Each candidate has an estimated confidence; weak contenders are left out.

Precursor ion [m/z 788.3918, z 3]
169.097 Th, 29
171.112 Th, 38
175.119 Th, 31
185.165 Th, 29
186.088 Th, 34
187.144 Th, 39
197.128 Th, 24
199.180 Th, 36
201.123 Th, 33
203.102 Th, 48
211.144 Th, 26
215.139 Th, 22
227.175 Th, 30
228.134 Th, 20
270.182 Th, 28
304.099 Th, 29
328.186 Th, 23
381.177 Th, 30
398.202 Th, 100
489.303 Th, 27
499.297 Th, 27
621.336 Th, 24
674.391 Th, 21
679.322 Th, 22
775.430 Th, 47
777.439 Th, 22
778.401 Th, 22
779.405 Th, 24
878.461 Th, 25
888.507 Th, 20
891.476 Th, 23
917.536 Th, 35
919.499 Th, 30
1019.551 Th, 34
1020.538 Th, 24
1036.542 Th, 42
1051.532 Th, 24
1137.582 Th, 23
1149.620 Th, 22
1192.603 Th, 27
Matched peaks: none
ID: none found
Neutral mass: 2362.154 Da

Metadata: Organism: Maribacter sp. MAR_2009_72. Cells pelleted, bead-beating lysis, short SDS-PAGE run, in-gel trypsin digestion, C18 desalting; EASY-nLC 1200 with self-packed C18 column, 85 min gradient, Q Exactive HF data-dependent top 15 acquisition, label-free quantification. Protease for the digest: trypsin. Spectra were recorded on Q Exactive HF using HCD fragmentation.